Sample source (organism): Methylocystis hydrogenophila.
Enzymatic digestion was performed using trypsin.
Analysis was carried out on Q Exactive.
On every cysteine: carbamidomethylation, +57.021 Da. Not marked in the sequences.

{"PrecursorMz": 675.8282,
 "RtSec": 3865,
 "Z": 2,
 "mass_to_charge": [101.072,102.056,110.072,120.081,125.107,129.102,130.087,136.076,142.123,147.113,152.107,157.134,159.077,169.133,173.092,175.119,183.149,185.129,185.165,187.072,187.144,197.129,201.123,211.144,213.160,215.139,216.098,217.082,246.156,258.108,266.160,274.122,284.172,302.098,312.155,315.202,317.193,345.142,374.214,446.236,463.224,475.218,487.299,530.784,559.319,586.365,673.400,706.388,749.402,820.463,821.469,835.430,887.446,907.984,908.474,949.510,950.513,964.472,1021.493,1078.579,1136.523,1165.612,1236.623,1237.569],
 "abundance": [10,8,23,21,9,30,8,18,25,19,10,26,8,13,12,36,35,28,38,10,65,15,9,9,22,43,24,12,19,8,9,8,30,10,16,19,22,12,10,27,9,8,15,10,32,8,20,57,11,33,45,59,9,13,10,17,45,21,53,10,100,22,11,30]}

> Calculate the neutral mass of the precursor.
From (m/z − 1.00728) × 2 we get 1349.642 Da.

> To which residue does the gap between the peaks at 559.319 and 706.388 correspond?
Measured gap 147.069 versus residue mass 147.068: a match to phenylalanine (F).

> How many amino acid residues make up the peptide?
Residue count: 12.

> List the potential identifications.
#1 LTDGEEFLEAAR	0.99

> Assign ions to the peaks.
| m/z | ion |
|---|---|
| 1136.52 | y10 |
| 187.14 | a2 |
| 835.43 | y7 |
| 706.39 | y6 |
| 1021.49 | y9 |
| 215.14 | b2 |
| 175.12 | y1 |
| 559.32 | y5 |
| 1237.57 | y11 |
| 446.24 | y4 |
| 317.19 | y3 |
| 120.08 | Imm-F |
| 964.47 | y8 |
| 246.16 | y2 |
| 312.16 | b3-18 |
| 197.13 | b2-18 |
| 217.08 | int TD |
| 187.07 | int GE |
| 302.10 | int DGE |
| 102.06 | Imm-E |
| 159.08 | int GE-28 |
Another precursor seems to contribute: LASQEFSVLQAR [z=2] - b2 185.13, y3 374.21, y4 487.30, y5 586.37, y6 673.40, y7 820.46, y8 949.51